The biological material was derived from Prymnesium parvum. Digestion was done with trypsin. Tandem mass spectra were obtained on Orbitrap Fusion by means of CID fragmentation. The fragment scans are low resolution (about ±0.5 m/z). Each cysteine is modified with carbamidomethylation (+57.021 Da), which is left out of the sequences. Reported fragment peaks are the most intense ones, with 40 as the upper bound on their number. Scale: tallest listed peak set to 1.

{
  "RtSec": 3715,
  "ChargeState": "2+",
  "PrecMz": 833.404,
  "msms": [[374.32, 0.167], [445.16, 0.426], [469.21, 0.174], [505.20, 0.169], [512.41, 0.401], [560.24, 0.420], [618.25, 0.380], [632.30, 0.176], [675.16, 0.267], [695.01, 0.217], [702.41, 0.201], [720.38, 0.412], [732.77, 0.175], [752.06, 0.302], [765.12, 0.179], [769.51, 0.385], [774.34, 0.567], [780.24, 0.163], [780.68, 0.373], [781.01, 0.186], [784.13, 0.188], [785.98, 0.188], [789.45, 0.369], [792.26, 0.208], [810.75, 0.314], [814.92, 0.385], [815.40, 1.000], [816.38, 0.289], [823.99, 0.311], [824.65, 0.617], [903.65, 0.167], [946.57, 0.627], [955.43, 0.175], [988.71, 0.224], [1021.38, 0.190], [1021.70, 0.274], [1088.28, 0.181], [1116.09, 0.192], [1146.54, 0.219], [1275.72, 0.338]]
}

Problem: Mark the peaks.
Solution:
* 374.32 = y3
* 445.16 = y4
* 560.24 = y5
* 675.16 = y6
* 702.41 = b6-18
* 720.38 = b6
* 769.51 = y14^2
* 774.34 = y7
* 824.65 = parent-18^2
* 946.57 = y9
* 1146.54 = y11
* 1275.72 = y12

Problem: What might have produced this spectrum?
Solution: KFDESLTAVDDAAQR [high]

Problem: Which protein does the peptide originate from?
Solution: LOV domain-containing protein (AB1Y20_009768, A0AB34K2J2), residues 168 to 182.